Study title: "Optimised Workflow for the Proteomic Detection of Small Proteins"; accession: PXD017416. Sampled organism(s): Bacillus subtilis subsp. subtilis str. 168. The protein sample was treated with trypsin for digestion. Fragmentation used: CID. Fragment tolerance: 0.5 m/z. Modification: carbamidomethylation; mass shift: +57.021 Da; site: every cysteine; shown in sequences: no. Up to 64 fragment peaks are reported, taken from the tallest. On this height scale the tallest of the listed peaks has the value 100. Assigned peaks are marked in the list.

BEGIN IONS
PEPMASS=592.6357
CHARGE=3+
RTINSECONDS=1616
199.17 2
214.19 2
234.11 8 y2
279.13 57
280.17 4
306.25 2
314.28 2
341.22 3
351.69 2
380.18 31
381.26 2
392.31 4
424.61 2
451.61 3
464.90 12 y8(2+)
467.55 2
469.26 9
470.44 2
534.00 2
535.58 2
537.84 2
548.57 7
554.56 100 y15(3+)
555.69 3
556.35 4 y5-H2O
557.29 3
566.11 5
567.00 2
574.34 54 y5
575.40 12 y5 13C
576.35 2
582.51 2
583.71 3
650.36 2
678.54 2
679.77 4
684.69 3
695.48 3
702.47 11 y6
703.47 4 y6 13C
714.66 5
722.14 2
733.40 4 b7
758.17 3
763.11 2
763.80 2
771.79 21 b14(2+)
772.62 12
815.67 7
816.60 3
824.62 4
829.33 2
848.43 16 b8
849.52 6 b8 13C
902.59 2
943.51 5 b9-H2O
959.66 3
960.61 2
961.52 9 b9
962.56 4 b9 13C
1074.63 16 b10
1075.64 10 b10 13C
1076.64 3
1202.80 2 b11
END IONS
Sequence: DFREAGGDLIKPNESK
Chance of being right: 99%
Formula: C76H122N22O27; Error: +0.2 ppm; Explained intensity: 57%; Bond coverage: 7 of 15; Protein match: Dipeptide-binding protein DppE (dppE, P26906); Position in protein: 355-370; Organism: Bacillus subtilis; Residues the ladder does not order: F2-G7, P12-E14, S15-K16